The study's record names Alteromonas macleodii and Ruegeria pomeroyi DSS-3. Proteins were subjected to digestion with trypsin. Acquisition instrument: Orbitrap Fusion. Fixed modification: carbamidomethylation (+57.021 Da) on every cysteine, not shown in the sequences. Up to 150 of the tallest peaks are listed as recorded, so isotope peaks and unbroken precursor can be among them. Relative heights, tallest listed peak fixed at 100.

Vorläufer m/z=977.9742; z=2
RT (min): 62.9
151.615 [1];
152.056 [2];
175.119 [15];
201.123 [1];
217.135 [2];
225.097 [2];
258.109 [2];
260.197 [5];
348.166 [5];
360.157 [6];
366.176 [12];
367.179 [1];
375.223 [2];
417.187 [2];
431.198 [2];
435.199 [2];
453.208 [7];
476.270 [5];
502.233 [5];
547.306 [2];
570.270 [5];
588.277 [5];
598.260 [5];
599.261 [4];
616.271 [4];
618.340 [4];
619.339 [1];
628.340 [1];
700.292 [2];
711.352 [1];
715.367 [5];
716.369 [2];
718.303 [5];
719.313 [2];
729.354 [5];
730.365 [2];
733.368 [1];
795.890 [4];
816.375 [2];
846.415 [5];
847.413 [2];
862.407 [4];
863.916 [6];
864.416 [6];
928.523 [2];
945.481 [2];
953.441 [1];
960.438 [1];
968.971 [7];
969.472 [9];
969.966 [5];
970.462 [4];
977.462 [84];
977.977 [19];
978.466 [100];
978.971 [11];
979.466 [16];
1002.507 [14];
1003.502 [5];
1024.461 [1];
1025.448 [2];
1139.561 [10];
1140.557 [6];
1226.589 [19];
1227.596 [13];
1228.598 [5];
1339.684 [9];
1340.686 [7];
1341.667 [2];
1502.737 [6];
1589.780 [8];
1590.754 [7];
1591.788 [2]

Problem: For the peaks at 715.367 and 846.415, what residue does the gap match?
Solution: Delta = 131.048; match: methionine (M) (residue mass 131.040).

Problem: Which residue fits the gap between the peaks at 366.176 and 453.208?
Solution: The gap is 87.032, which matches serine (S), residue mass 87.032.

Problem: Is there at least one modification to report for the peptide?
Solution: No modification to report.

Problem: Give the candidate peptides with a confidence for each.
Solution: {"EVHSYISHGVMSGPAVER": "99%"}

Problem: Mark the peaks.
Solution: 1226.59: y12, 977.98: precursor++, 175.12: y1, 1002.51: y10, 1227.60: y12 isotope, 366.18: b3, 1139.56: y11, 969.47: precursor-H2O++ isotope, 1339.68: y13, 1589.78: y15, 453.21: b4, 968.97: precursor-H2O++, 1340.69: y13 isotope, 864.42: y16++ isotope, 1502.74: y14, 863.92: y16++, 1140.56: y11 isotope, 588.28: a5, 598.26: b5-H2O, 1003.50: y10 isotope, 729.35: b6, 1228.60: y12 2nd isotope, 969.97: precursor-H2O++ 2nd isotope, 846.42: y8, 715.37: y7, 348.17: b3-H2O, 616.27: b5, 970.46: precursor-H2O++ 3rd isotope, 599.26: b5-H2O isotope, 435.20: b4-H2O, 847.41: y8 isotope, 225.10: HS internal, 716.37: y7 isotope, 945.48: y9, 953.44: b8, 628.34: y6, 711.35: b6-H2O, 367.18: b3 isotope, 201.12: a2

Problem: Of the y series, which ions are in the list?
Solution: y1, y6, y7, y8, y9, y10, y11, y12, y13, y14, y15 and y16.